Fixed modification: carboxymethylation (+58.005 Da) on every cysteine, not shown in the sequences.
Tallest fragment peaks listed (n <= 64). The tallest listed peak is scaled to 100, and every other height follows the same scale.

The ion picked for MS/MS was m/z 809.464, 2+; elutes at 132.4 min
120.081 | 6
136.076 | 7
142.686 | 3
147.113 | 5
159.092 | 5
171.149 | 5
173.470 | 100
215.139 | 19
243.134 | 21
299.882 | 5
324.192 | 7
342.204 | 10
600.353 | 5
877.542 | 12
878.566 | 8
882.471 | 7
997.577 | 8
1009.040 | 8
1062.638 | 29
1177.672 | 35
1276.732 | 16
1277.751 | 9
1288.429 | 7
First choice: EIVVDGQSYLLLIR, 0.90
Modifications: none | Calculated monoisotopic mass: 1616.9138 Da | Cleavages seen: 5 of 13 | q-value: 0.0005 | Precursor neutral mass: 1616.913 Da | Order not shown by the fragments: E1-I2, G6-Q7, S8-R14
Interpreted peaks: immonium Y 136.076; a2 215.139; b2 243.134; b3-H2O 324.192; b3 342.204; y7 877.542; y9 1062.638; y10 1177.672; y11 1276.732

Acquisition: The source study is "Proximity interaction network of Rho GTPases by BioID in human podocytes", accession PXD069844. Sampled organism(s): Homo sapiens. Doxycycline-induced BirA-Rho GTPase, 50 uM biotin 16 h, RIPA lysis, streptavidin pulldown, gel stacking band, trypsin digestion, nanoLC 3 h gradient, Orbitrap Fusion HCD, Mascot search. Sample details: material: immortalized podocytes, streptavidin pulldown; treatment: BioID bait Rac1; genotype: nucleotide-free mutant. Digestion: trypsin. The instrument was Orbitrap Fusion.